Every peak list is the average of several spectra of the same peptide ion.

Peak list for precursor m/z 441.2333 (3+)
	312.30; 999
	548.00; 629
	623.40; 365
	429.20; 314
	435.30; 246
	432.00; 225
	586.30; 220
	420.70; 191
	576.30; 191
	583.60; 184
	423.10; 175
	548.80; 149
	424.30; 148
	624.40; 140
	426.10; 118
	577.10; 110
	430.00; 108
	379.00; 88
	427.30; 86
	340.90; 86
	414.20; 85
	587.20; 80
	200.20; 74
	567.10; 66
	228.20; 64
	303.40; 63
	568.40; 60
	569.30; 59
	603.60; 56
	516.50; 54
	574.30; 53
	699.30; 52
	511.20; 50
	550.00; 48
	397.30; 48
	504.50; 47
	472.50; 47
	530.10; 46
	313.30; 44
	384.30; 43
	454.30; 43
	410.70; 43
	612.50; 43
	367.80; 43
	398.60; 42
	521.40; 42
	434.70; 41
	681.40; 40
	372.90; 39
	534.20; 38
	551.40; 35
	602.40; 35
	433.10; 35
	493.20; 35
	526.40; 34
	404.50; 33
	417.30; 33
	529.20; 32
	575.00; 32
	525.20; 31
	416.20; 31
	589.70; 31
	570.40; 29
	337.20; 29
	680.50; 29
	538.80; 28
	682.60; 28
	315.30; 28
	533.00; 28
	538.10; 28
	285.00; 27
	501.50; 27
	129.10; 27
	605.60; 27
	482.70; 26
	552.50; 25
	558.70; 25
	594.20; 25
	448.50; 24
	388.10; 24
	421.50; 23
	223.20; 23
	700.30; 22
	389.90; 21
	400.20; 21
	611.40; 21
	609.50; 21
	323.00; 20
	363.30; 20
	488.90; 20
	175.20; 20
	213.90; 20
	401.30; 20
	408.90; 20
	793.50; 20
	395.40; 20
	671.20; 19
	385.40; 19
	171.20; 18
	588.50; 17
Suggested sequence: IGGLGVMAELM(ox)SK (confidence 0.60)
Peak assignments: y(5)^2 312.30, y(10)^2 548.00, y(5) 623.40, precursor-H2O^3 435.30, y(11)^2 576.30, y(5) 13C 624.40, b(3) 228.20, b(2) 171.20

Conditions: This sample is of Schizosaccharomyces pombe origin. Fragmentation mode: CID. Fragment m/z values are accurate only to about 0.5.